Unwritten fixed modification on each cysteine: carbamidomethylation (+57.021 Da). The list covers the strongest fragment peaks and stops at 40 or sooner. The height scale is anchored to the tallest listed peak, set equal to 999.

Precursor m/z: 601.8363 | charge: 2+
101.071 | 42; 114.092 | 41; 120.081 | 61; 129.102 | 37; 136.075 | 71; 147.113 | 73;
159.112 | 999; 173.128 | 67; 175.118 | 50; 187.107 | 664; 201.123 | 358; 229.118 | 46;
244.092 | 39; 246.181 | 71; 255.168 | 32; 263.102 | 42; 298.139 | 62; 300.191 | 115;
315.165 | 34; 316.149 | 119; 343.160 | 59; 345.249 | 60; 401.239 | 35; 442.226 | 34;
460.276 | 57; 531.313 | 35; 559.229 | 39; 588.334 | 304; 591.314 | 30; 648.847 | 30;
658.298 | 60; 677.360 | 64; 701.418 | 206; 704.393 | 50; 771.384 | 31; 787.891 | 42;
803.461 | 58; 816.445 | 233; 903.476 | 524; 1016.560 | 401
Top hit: SVLSDIGADVVK
Confidence: confident
PTMs: none
Chemical formula: C52H91N13O19
Monoisotopic mass: 1201.6554 Da
Precursor error: +2.2 ppm
Matched intensity: 84%
Backbone bonds with an ion: 10 of 11
Fragment ions:
ion	m/z
y1-18	129.102
y1	147.113
a2	159.112
LS-28 internal	173.128
b2	187.107
LS internal	201.123
DI internal	229.118
GAD internal	244.092
y2	246.181
LSD-18 internal	298.139
b3	300.191
LSD internal	316.149
GADV internal	343.160
y3	345.249
y4	460.276
y5	531.313
y6	588.334
y7	701.418
y8	816.445
y9	903.476
y10	1016.560

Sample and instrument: Derived from Marchantia polymorpha. The sample: run type: fraction series; material: thallus with rhizoids; pooled conditions: Tak-1, Tak-2, Mpfer-1, Mpmri-1; extract: strong cation exchange fractionation; fraction: SCX fraction 5. The proteins had been digested by trypsin. Instrument: Q Exactive Plus; fragmentation: HCD.